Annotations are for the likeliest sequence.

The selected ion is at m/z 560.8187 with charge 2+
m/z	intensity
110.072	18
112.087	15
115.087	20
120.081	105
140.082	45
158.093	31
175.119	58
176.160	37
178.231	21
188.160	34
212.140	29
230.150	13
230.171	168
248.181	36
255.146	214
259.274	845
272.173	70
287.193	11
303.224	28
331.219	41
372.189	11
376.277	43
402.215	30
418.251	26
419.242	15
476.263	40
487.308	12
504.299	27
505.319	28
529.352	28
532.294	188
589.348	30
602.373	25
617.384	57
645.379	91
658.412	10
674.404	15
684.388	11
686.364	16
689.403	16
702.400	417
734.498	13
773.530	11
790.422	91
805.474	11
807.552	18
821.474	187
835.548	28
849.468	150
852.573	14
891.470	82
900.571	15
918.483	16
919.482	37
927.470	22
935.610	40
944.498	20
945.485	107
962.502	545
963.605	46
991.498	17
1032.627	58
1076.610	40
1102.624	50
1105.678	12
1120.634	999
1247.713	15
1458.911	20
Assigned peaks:
112.087,imm(R-NH3)
120.081,imm(F)
158.093,y_1-NH3
175.119,y_1
230.171,tag ion
255.146,y_2-NH3
272.173,y_2
303.224,a_1
331.219,b_1
372.189,int(SNLG)
402.215,y_3-NH3
418.251,b_2
419.242,y_3
476.263,y_4
504.299,a_3
532.294,b_3
589.348,y_5
617.384,a_4
645.379,b_4
674.404,a_5
684.388,b_5-H2O
686.364,y_6-NH3
702.400,b_5
790.422,y_7
821.474,a_6
849.468,b_6
1120.634,prec
Peptide call: [+229.1629]-TSNLGFPR - secure
Formula: C47[13C]4H82N13[15N]O14
Mass error: -1.0 ppm
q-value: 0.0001
Source protein: 5-methyltetrahydropteroyltriglutamate--homocysteine methyltransferase (metE, P80877)
Position in protein: 6-13
Taxon: Bacillus subtilis

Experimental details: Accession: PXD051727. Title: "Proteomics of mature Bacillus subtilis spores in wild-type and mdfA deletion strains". The analysed material came from Bacillus subtilis PY79. The sample: strain: PY79; material: mature spores; extract: high pH reversed-phase peptide fraction; fraction: 6. enzyme=trypsin. Tandem mass spectra were obtained on Orbitrap Fusion.